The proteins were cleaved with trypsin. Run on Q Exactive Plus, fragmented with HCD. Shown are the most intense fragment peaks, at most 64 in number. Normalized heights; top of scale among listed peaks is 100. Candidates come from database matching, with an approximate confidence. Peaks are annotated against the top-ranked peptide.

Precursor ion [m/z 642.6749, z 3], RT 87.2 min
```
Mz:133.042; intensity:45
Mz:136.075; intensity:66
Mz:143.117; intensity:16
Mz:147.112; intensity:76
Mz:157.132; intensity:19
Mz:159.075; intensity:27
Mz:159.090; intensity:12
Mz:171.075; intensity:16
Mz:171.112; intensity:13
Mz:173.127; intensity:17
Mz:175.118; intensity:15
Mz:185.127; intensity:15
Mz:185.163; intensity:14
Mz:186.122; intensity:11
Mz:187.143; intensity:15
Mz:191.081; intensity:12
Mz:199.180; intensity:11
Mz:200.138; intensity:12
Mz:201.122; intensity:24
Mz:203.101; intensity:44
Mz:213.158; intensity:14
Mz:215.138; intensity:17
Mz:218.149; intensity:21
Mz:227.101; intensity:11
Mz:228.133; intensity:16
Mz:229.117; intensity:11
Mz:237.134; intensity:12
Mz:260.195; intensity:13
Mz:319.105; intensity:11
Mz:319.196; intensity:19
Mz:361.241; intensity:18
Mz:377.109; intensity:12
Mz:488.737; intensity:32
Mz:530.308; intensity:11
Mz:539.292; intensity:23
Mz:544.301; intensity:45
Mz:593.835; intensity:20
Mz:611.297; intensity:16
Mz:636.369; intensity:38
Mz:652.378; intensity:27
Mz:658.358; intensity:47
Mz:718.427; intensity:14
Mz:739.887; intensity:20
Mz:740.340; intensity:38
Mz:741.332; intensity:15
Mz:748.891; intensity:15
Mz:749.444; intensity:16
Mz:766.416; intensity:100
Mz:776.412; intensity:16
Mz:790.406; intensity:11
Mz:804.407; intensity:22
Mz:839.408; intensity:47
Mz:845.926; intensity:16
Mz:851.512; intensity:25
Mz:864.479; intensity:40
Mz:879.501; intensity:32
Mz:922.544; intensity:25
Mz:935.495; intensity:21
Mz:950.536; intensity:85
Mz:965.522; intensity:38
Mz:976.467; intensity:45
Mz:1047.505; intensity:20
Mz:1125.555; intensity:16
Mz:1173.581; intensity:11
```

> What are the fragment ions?
147.112 -> y1 | 218.149 -> y2 | 319.196 -> y3 | 611.297 -> y5 | 740.340 -> y6 | 839.408 -> y7 | 976.467 -> y8 | 488.737 -> y8++ | 1047.505 -> y9 | 539.292 -> b5 | 652.378 -> b6 | 766.416 -> b7 | 879.501 -> b8 | 950.536 -> b9 | 544.301 -> b10++ | 593.835 -> b11++ | 658.358 -> b12++ | 739.887 -> b13++ | 804.407 -> b14++ | 200.138 -> y2-H2O | 201.122 -> y2-NH3 | 845.926 -> b15-H2O++ | 922.544 -> a9 | 143.117 -> internal GI-CO | 157.132 -> internal IA-CO | 171.112 -> internal GI | 185.127 -> internal IA | 187.143 -> internal IT-CO | 215.138 -> internal IT | 228.133 -> internal IN | 229.117 -> internal VE | 237.134 -> internal HV | 136.075 -> imm. Y

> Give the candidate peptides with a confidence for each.
(pyro)-QRGITINIAHVEYETAK
Reliability: very strong, 99%

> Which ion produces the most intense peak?
m/z 766.416: b7, the first 7 residues (QRGITIN), charge 1+.